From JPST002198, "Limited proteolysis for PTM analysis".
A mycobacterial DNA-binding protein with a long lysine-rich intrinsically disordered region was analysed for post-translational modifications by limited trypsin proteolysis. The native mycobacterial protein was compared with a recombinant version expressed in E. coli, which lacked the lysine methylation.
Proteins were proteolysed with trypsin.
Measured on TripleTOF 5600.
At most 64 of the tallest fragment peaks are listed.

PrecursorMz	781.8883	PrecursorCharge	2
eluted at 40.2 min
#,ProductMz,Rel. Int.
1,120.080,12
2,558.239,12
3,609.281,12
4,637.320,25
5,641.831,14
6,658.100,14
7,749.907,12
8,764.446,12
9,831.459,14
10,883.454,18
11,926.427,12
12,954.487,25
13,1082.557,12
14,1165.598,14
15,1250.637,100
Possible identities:
- LGYM[Oxidation]QAFVEYGIR 0.90
Theoretical neutral mass: 1561.7599 Da; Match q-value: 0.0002; Protein: UTP--glucose-1-phosphate uridylyltransferase (galU, P0AEP5); Order not fixed by the main ion series: L1-M4, F7-V8, E9-R13
Peaks accounted for: {"y_5": 637.320, "y_8": 954.487, "y_7": 883.454, "imm(F)": 120.080, "b_8": 926.427, "y_9": 1082.557}